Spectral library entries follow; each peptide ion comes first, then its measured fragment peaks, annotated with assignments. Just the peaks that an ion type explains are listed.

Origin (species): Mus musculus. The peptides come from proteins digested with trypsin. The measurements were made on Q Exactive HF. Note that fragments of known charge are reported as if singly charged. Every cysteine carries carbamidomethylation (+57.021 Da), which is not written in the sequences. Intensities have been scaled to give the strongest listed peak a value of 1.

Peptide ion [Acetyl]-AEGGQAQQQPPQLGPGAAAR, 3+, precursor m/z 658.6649
175.119  0.04 y1
226.119  0.02 QP internal
243.097  0.08 b2
243.109  0.05 GGQ internal
257.125  0.02 QQ internal
300.119  0.08 b3
323.172  0.02 QPP internal
328.162  0.03 QAQ internal
357.140  0.06 b4
436.256  0.02 PPQL internal
445.253  0.02 y5
469.264  0.03 y10(2+)
542.304  0.10 y6
556.237  0.03 b6
599.325  0.25 y7
712.409  0.11 y8
937.522  0.11 y10
1034.573  1.00 y11
Estimated confidence: 0.99